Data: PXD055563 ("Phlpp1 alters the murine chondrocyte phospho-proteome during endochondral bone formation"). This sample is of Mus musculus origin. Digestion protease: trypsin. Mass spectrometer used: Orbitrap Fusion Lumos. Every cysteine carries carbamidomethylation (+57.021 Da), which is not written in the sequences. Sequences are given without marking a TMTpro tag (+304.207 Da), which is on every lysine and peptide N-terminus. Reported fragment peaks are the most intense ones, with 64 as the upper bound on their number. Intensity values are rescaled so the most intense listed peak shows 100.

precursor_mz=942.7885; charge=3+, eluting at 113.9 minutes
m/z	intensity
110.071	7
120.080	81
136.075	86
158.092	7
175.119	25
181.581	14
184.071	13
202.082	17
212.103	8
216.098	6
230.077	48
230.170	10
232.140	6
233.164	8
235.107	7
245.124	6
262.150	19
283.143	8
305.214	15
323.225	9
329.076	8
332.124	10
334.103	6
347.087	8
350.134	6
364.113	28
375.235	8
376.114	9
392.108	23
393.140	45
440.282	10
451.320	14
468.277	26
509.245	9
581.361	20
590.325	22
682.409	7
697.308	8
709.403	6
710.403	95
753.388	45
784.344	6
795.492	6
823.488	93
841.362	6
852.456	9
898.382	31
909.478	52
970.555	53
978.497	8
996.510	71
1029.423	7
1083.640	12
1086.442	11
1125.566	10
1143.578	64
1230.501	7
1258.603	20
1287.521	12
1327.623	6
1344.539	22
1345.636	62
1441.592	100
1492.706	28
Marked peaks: 175.12 y1, 232.14 y2, 509.25 y5, 697.31 y7, 784.34 y8, 841.36 y9, 898.38 y10, 1029.42 y11, 1086.44 y12, 1230.50 y14, 1287.52 y15, 1344.54 y16, 1441.59 y17, 468.28 b1, 581.36 b2, 710.40 b3, 823.49 b4, 970.56 b5, 1083.64 b6, 158.09 y1-NH3, 440.28 a1, 682.41 a3, 795.49 a4, 184.07 internal NS-H2O, 202.08 internal NS, 212.10 internal PGG, 120.08 imm. F, 136.08 imm. Y, 305.21 cleaved tag
Proposed peptides:
1. YIELFLNSTPGGGSGMGGSGMGGYGR (prob. 0.99)
Modifications: only the fixed ones; Precursor error: -0.0 ppm; Share of listed intensity explained: 53%; Species: Mus musculus; Order not shown by the fragments: N7-T9, G13-S14, G20-M21, G22-Y24